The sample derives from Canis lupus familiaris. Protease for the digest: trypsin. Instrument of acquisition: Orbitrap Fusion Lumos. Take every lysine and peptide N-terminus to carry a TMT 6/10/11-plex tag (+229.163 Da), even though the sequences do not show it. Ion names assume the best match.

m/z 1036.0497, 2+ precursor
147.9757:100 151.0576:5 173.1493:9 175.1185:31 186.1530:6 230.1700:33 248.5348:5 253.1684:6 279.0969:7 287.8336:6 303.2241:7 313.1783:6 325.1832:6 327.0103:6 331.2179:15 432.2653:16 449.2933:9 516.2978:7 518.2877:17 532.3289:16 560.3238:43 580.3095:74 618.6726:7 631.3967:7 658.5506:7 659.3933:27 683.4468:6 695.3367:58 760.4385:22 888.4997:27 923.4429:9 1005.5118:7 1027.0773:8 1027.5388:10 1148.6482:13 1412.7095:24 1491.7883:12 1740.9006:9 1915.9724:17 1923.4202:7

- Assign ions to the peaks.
  - y1, 175.1185
- cleaved tag, 230.1700
- internal DY, 279.0969
- a1, 303.2241
- b1, 331.2179
- b2, 432.2653
- a3, 532.3289
- b3, 560.3238
- y4, 580.3095
- a4, 631.3967
- b4, 659.3933
- y5, 695.3367
- b5, 760.4385
- b6, 888.4997
- y7, 923.4429
- prec-NH3(2+), 1027.5388
- b8, 1148.6482
- y11, 1412.7095
- b11, 1491.7883

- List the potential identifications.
  - TTQVTQFILDDYIER 99%

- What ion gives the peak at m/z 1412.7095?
  The peak at m/z 1412.7095 is the ion y11, which here means the last 11 residues (TQFILDDYIER), charge 1+.